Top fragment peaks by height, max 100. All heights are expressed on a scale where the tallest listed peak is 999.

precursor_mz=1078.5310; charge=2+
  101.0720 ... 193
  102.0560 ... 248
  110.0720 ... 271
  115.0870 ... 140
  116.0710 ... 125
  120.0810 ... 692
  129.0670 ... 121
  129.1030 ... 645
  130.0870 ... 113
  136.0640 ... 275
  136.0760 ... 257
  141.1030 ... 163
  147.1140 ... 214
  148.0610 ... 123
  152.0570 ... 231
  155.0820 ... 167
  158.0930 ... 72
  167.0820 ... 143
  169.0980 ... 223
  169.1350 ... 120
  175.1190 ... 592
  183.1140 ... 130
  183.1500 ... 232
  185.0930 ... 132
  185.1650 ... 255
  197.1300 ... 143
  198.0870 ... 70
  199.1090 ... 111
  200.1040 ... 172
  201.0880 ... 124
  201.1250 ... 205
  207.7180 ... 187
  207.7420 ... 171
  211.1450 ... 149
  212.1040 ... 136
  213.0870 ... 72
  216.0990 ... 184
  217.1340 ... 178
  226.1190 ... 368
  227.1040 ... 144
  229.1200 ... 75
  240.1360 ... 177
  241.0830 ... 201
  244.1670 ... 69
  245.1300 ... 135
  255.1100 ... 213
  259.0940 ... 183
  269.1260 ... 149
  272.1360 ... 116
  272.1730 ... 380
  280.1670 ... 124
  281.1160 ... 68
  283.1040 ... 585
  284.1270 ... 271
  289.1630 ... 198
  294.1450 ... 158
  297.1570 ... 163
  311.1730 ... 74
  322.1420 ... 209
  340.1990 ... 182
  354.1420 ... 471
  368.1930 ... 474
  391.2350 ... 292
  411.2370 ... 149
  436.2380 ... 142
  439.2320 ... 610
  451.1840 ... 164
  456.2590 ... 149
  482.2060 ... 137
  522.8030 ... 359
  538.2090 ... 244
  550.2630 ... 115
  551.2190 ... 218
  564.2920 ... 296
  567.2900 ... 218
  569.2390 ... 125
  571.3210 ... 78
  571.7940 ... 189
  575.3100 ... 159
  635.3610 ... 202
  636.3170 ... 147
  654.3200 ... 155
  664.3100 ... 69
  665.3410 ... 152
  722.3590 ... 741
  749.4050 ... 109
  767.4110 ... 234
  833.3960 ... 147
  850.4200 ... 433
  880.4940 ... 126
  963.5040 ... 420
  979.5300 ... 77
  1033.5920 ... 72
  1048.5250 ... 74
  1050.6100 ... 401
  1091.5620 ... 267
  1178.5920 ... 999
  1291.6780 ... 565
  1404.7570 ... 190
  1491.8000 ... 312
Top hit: LS[Phospho]GGAAQSLLSQLQGTGAFNR, 98%
Modifications: phosphorylation on S2
Molecular formula: C88H147N28O33P
Error: +2.4 ppm
Explained intensity: 41%
Bonds covered: 13 of 20
Taxon: Neurospora crassa
Residues whose order the peaks leave open: L1-Q7, G17-A18
Peak annotations: [(101.0720, "Imm-Q"), (120.0810, "Imm-F"), (158.0930, "y1-NH3"), (175.1190, "y1"), (183.1140, "b2-H3PO4"), (198.0870, "internal-GTG-H2O"), (200.1040, "internal-GAA"), (216.0990, "internal-GTG"), (240.1360, "b3-H3PO4"), (272.1360, "y2-NH3"), (289.1630, "y2"), (297.1570, "b4-H3PO4"), (368.1930, "b5-H3PO4"), (436.2380, "y3"), (439.2320, "b6-H3PO4"), (564.2920, "y5"), (567.2900, "b7-H3PO4"), (654.3200, "b8-H3PO4"), (665.3410, "y6"), (722.3590, "y7"), (767.4110, "b9-H3PO4"), (833.3960, "y8-NH3"), (850.4200, "y8"), (880.4940, "b10-H3PO4"), (963.5040, "y9"), (1091.5620, "y10"), (1178.5920, "y11"), (1291.6780, "y12"), (1404.7570, "y13"), (1491.8000, "y14")]

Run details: Sample organism: Neurospora crassa. Conditions of this sample: strain: FGSC 2489; genotype: wild type; medium: Vogel's salts, pre-grown on 2% sucrose; treatment: D-galacturonic acid + L-rhamnose; dose: 1 mM each; time: 2 minute; extract: IMAC phosphopeptide enrichment. Peptides were generated by digestion with trypsin. Instrument: Q Exactive.